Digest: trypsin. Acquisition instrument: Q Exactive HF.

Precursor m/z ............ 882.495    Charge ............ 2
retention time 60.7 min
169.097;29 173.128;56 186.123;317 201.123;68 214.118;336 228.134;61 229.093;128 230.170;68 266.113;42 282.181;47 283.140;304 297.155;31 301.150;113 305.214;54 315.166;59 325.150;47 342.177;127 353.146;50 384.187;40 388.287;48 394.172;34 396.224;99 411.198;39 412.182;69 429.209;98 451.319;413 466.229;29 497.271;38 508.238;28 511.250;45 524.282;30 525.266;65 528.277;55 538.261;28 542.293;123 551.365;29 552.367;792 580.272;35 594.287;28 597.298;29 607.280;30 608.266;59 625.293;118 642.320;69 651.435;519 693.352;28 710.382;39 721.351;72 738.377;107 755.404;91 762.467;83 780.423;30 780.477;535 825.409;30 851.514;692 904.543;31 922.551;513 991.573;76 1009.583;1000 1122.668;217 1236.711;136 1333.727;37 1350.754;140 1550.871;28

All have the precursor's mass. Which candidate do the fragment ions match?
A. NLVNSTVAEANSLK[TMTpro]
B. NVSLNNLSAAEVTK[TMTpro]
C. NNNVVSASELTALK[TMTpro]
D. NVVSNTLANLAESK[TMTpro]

Candidate B, NVSLNNLSAAEVTK[TMTpro].

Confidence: very strong
Identified fragments: y7 (1009.583); y2 (552.367); y5 (851.514); y4 (780.477); y3 (651.435); y6 (922.551); y1 (451.319); b2 (214.118); a2 (186.123); b3-H2O (283.140); y8 (1122.668); y10 (1350.754); y9 (1236.711); int NN (229.093); int LNN (342.177); b6-NH3 (625.293); b3 (301.150); b7-NH3 (738.377); b4-H2O (396.224); int SLNN (429.209); b7 (755.404); y4-H2O (762.467); y7-H2O (991.573); b6 (642.320); int SL (201.123); int LN (228.134); int SLN (315.166); int SL-CO (173.128); b5 (528.277); intact tag (305.214); b5-NH3 (511.250); y10-NH3 (1333.727); y6-H2O (904.543); int SLN-H2O (297.155); b8-NH3 (825.409); y12 (1550.871)